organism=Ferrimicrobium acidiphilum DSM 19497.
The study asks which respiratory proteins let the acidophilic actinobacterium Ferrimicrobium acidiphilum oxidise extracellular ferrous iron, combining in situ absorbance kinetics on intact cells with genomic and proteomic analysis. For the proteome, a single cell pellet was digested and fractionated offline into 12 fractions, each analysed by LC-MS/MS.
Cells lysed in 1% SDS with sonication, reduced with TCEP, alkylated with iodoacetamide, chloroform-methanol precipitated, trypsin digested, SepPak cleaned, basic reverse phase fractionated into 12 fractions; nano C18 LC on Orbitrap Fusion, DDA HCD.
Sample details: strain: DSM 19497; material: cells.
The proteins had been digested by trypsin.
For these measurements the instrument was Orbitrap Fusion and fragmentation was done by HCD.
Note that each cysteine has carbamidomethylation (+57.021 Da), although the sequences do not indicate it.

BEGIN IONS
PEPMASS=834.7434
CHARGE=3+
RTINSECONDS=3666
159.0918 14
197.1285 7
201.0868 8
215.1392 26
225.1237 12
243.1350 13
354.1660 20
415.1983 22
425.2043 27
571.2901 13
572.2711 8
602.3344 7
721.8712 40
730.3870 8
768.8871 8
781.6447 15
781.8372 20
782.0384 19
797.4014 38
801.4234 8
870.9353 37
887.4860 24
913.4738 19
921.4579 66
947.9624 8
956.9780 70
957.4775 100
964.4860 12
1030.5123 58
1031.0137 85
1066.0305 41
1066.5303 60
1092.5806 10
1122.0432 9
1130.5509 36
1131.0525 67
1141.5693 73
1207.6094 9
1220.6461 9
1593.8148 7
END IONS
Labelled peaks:
730.3870 y6+
801.4234 y7+ +A
964.4860 y8+ +Y
1092.5806 y9+ +K
1207.6094 y10+ +D
768.8871 y13++ +SEL
797.4014 y14++ +G
870.9353 y15++ +F
921.4579 y16++ +T
956.9780 y17++ +A
1030.5123 y18++ +F
1066.0305 y19++ +A
1130.5509 y20++ +E
243.1350 b2+ +EL
1122.0432 y20-NH3++
225.1237 b2-H2O+
354.1660 b3-H2O+
425.2043 b4-H2O+
572.2711 b5-H2O+
215.1392 a2+
201.0868 int(EA)
957.4775 y17++ 13C
1031.0137 y18++ 13C
1066.5303 y19++ 13C
1131.0525 y20++ 13C
Candidate: ELEAFATFGSELDKYAQAQLDR
Posterior probability: 99%
Mods: none | Elemental formula: C111H168N28O38 | Calculated monoisotopic mass: 2501.2074 Da | Precursor mass error: +0.4 ppm | Matched intensity: 74% | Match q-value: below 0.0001 | Protein: ATP synthase subunit alpha (atpA, A0A0D8FX63) | Position in protein: 395-416 | Organism: Ferrimicrobium acidiphilum | Measured neutral mass: 2501.208 Da | Order taken from the database: E1-L2, S10-L12, Q17-R22